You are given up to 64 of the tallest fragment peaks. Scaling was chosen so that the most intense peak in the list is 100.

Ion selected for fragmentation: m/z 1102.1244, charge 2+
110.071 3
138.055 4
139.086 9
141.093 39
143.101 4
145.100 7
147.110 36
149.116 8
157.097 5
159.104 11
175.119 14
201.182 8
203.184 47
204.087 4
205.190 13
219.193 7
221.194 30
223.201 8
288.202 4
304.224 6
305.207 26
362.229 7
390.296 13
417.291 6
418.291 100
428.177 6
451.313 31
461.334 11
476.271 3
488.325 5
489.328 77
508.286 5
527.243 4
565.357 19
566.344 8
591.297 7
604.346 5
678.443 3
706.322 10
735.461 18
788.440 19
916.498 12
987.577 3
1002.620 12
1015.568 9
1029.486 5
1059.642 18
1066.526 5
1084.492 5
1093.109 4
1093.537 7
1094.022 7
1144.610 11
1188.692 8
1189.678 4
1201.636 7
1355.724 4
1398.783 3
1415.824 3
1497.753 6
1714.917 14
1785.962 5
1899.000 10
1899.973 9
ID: (+304.21)-LAPSDQVQ(+0.98)GPGIGINK(+304.21) (very high)
Chemical formula: C83[13C]14H163N25[15N]2O30
Theoretical neutral mass: 2202.2470 Da
Precursor error: -5.8 ppm
Cleavages seen: 12 of 15
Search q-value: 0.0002
Source protein: Aminopeptidase (C7M84_014558, A0A423ST31)
Position in protein: 156-171
Species: Penaeus vannamei
Stretches of unproven order: P3-D5, P10-G11
Fragment ions: 418.291: b1, 489.328: b2, 451.313: y1, 788.440: b5, 565.357: y2, 1059.642: y8, 735.461: y4, 1714.917: y14, 390.296: a1, 916.498: b6, 1002.620: y7, 461.334: a2, 1144.610: b8, 1015.568: b7, 1188.692: y9, 1201.636: b9, 428.177: int. PSDQ, 1785.962: y15, 527.243: int. PSDQV, 1355.724: b11, 1093.109: prec-H2O²⁺, 678.443: y3, 1415.824: y11, 1398.783: y11-NH3, 987.577: a7

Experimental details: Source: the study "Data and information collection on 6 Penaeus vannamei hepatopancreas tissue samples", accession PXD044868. Sample: Penaeus vannamei. The sample: material: hepatopancreas; treatment: white spot syndrome virus infection; time: 12 h post infection. Protease: trypsin. MS used: Q Exactive HF.